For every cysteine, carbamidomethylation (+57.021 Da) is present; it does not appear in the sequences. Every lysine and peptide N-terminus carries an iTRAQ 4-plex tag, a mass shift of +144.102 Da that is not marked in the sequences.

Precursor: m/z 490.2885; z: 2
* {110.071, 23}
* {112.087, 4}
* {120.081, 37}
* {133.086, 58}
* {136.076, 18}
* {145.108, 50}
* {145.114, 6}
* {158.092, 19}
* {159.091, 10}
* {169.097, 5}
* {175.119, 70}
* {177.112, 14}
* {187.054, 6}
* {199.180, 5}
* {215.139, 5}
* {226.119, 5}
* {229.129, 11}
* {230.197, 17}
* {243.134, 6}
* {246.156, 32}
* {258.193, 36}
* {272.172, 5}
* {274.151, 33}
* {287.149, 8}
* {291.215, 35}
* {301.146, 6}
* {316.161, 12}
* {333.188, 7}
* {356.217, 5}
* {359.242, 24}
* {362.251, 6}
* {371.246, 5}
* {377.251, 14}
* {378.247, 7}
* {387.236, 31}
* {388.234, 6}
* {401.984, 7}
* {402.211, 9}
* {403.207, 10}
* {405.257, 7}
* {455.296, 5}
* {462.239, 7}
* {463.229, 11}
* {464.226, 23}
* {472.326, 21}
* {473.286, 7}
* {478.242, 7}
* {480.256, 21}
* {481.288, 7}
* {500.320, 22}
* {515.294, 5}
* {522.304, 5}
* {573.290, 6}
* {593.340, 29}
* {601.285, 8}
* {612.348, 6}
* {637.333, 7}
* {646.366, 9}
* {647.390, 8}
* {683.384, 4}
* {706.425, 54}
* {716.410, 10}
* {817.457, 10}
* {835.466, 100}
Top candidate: ELIFSAR
How sure: 99%
Modifications: only the fixed ones
Elemental formula: C42[13C]3H74N11[15N]O12
Share of listed intensity explained: 48%
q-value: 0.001
Organism: Mus musculus
Precursor neutral mass: 978.562 Da
Identified fragments:
y1: 175.119
y2: 246.156
y3: 333.188
y4: 480.256
y5: 593.340
y6: 706.425
b1: 274.151
b2: 387.236
b3: 500.320
b4: 647.390
y1-NH3: 158.092
y2-NH3: 229.129
y3-NH3: 316.161
y4-NH3: 463.229
b5-H2O: 716.410
a2: 359.242
a3: 472.326
p-H2O(2+): 481.288
imm(R-NH3): 112.087
imm(F): 120.081
cleaved tag: 145.108

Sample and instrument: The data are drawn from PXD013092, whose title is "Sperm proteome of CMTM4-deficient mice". Sampled organism(s): Mus musculus. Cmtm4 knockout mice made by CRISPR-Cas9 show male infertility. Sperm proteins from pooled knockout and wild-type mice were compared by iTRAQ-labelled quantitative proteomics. Recorded for this sample: material: sperm; itraq mix: Cmtm4 knockout and wild type. The digesting enzyme was trypsin. Instrument for these spectra: Q Exactive.